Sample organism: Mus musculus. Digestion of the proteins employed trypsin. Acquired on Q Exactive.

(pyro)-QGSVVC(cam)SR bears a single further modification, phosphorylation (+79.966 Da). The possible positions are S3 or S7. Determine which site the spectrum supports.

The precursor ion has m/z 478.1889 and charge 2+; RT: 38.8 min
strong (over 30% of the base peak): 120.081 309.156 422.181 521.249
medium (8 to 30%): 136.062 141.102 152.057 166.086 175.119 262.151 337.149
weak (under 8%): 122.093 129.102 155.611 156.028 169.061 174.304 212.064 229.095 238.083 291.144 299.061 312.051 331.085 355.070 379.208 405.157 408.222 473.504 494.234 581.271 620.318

The modification is placed on S3, which gives (pyro)-QGS(ph)VVC(cam)SR. It is S3, and not S7, that fits y2+ at 262.151, y3+ at 422.181 and y4+ at 521.249.

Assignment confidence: confident
Peak annotations: b2+ 169.061, y1+ 175.119, b3-H3PO4+ 238.083, y2+ 262.151, b4-H3PO4+ 337.149, y3-NH3+ 405.157, y3+ 422.181, y4+ 521.249, y5+ 620.318